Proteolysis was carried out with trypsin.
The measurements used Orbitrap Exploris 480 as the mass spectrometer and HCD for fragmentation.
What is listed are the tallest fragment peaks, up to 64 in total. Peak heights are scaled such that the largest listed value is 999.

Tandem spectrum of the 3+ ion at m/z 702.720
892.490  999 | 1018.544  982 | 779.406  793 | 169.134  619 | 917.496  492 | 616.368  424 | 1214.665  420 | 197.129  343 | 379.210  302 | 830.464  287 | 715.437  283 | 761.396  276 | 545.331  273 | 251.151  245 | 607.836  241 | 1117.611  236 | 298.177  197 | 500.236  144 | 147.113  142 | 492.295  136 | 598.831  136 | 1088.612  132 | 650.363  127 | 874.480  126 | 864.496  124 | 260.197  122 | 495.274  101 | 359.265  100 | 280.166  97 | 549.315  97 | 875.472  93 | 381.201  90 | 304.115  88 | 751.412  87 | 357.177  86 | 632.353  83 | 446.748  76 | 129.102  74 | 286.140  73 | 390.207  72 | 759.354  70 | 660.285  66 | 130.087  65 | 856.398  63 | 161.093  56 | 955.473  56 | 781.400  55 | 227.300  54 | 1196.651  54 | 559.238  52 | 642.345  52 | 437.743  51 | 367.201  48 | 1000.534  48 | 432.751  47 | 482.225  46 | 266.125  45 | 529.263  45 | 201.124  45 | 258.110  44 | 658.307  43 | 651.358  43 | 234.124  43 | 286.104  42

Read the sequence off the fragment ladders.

Precursor neutral mass is 2105.138 Da (m/z 702.720, charge state 3+).

y ladder (C-terminus first), start = water + proton (19.018):
y1 147.113: +128.095 = K
y2 260.197: +113.084 = L/I
y3 359.265: +99.068 = V
y? 545.331: +186.066 = maybe W, or A + D, or E + G; order not shown
y? 616.368: +71.037 = A
y? 715.437: +99.069 = V
y? 830.464: +115.027 = D
y? 917.496: +87.032 = S
y? 1018.544: +101.048 = T
y? 1117.611: +99.067 = V
y? 1214.665: +97.054 = P
Remaining mass between the last y ion and MH+: 891.48 = residues not identified by this step

Stepping through the b ions from the N-terminus, beginning from a proton (1.007):
b2 251.151: +250.144 = maybe H + L/I; order not shown
b3 379.210: +128.059 = Q
b4 492.295: +113.085 = L/I
b5 549.315: +57.020 = G
b6 650.363: +101.048 = T
b7 779.406: +129.043 = E
b8 892.490: +113.084 = L/I
b10 1088.612: +196.122 = maybe P + V; order not shown

Together the steps give [gap 250.144]QLGTELPVTSDVA[gap 186.066]VLK, with each open stretch written as its mass. Any L could be I.

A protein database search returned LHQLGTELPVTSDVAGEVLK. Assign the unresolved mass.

250.144 = LH (calculated 250.143)
186.066 = GE (calculated 186.064)
Whole peptide: calculated 2105.137 Da, measured 2105.138.

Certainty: 0.99
Peak annotations:
mz,ion
129.102,y1-18
130.087,y1-17
147.113,y1
169.134,PV-28 internal
197.129,PV internal
201.124,VT internal
251.151,b2
258.110,AGE internal
260.197,y2
266.125,HQ internal
280.166,PVT-18 internal
286.104,TSD-18 internal
286.140,DVA internal
298.177,PVT internal
304.115,TSD internal
357.177,VAGE internal
359.265,y3
379.210,b3
381.201,b7-18(2+)
390.207,b7(2+)
437.743,b8-18(2+)
446.748,b8(2+)
492.295,b4
495.274,b9(2+)
500.236,PVTSD internal
545.331,y5
549.315,b5
598.831,y12-18(2+)
607.836,y12(2+)
616.368,y6
632.353,b6-18
650.363,b6
715.437,y7
751.412,a7
761.396,b7-18
779.406,b7
830.464,y8
864.496,a8
874.480,b8-18
875.472,b8-17
892.490,b8
917.496,y9
1000.534,y10-18
1018.544,y10
1088.612,b10
1117.611,y11
1196.651,y12-18
1214.665,y12